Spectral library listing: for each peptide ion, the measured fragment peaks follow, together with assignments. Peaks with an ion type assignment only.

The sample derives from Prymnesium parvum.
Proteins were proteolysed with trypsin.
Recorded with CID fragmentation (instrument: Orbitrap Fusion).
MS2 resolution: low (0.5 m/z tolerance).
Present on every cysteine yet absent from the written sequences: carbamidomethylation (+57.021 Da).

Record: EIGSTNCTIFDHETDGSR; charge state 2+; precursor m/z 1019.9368
319.12	16	y3
535.16	8	y5
664.18	12	y6
801.29	18	y7
889.80	15	y16-H2O++ or b16++
916.46	43	y8
1010.95	100	precursor-H2O++
1063.53	56	y9
1176.51	20	y10
1277.85	15	y11
1347.59	8	a12
1375.38	11	b12
1504.81	17	b13
1702.53	16	b15-H2O
1720.71	21	b15
Reliability: near certain

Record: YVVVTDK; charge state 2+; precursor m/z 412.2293
235.15	59	a2
263.13	57	b2
362.23	9	b3
363.26	10	y3
403.20	28	precursor-H2O++
462.28	14	y4
561.35	100	y5
Reliability: very likely

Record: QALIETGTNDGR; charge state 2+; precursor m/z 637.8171
232.10	6	y2
296.12	4	b3-NH3
313.16	11	b3
409.22	13	b4-NH3
426.28	6	b4
461.33	4	y4
555.36	8	b5
619.38	40	y6
620.35	20	y6 iso1
628.33	21	a6
628.87	100	precursor-H2O++
720.32	24	y7
831.43	3	y8-H2O
849.37	35	y8
962.50	11	y9
1075.58	8	y10
Reliability: near certain

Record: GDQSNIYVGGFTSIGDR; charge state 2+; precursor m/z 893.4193
347.17	11	y3
460.23	6	y4
547.41	14	y5
598.28	14	b6-NH3
615.45	7	b6
648.37	17	y6
761.29	8	b7-NH3
778.34	17	b7
852.36	22	y8
859.39	10	b8-H2O
860.42	14	b8-NH3
877.46	35	b8
884.41	9	precursor-H2O++
909.49	100	y9
934.52	7	b9
1008.56	35	y10
1138.54	7	b11
1171.62	76	y11
1239.61	6	b12
1284.77	9	y12
1398.75	6	y13
Reliability: near certain